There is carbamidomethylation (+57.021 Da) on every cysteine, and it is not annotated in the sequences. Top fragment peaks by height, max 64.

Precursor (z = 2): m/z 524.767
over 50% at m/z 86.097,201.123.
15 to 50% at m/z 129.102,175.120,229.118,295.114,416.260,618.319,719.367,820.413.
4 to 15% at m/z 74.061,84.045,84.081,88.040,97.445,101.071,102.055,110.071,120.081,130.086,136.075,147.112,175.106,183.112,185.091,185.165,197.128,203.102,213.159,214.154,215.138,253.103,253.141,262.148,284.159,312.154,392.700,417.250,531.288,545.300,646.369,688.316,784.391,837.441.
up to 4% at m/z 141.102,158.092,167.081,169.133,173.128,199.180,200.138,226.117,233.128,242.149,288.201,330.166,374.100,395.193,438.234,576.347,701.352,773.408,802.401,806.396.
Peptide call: DLTTSDQLR (prob. 99%)
Modified residues: none; Formula: C42H73N13O18; Explained intensity: 66%; Bond coverage: 7 of 8; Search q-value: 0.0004; From protein: Adhesion G protein-coupled receptor L3 (Adgrl3, Q80TS3); Location: 724-732; Species: Mus musculus; Neutral mass: 1047.519 Da
Peak annotations: 74.061 [imm. T] | 84.045 [imm. Q-NH3] | 86.097 [imm. L/I] | 88.040 [a_1] | 101.071 [imm. Q] | 158.092 [y_1-NH3] | 175.106 [int TT-CO] | 175.120 [y_1] | 185.091 [int TT-H2O] | 197.128 [int LT-H2O] | 201.123 [a_2] | 203.102 [int TT] | 214.154 [int QL-CO] | 215.138 [int LT] | 229.118 [b_2] | 242.149 [int QL] | 288.201 [y_2] | 312.154 [b_3-H2O] | 330.166 [b_3] | 416.260 [y_3] | 531.288 [y_4] | 618.319 [y_5] | 701.352 [y_6-H2O] | 719.367 [y_6] | 802.401 [y_7-H2O] | 820.413 [y_7]

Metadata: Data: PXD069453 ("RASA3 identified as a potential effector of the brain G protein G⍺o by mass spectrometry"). This one is from Mus musculus. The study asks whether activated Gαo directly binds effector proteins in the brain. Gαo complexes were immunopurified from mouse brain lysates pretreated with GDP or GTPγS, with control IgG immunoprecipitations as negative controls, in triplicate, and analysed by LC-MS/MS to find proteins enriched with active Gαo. Sample details: material: whole brain lysate immunoprecipitate; treatment: anti-Gαo IP, GDP; dose: 100 µM nucleotide; extract: gel plug in-gel tryptic digest. Cleaved with trypsin. Instrument = Q Exactive Plus; fragmentation = HCD.